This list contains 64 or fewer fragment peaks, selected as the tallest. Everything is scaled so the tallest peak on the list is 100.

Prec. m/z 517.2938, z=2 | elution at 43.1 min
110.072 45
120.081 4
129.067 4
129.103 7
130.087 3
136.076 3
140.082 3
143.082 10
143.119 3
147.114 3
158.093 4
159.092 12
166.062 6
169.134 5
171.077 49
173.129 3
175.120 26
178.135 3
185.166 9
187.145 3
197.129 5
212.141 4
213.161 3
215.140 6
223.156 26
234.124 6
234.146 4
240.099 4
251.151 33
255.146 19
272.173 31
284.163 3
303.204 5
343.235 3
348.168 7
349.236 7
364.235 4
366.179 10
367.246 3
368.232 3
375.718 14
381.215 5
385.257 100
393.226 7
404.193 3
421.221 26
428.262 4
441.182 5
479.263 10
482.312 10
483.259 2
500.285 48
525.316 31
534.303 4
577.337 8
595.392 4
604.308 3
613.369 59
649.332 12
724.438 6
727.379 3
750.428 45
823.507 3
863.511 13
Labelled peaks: 175.120 y1 +R | 272.173 y2 +P | 385.257 y3 +I | 500.285 y4 +D | 613.369 y5 +I | 750.428 y6 +H | 375.718 y6^2 | 863.511 y7 +I | 171.077 b1 +(+42.01)-Q | 284.163 b2 +I | 421.221 b3 +H | 534.303 b4 +I | 649.332 b5 +D | 158.093 y1-17 | 255.146 y2-17 | 367.246 y3-18 | 368.232 y3-17 | 483.259 y4-17 | 404.193 b3-17 | 143.082 a1 | 393.226 a3 | 223.156 IH-28 internal | 251.151 IH internal | 364.235 IHI internal | 366.179 HID internal | 479.263 IHID internal | 110.072 immonium H
Proposed peptide: (+42.01)-QIHIDIPR
Confidence in the match: 99%
Not ruled out: none
Chemical formula: C46H76N14O13; Precursor mass error: +1.4 ppm; Explained intensity: 75%

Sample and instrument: Sample from Homo sapiens. Proteins were proteolysed with trypsin. Fragmented using HCD.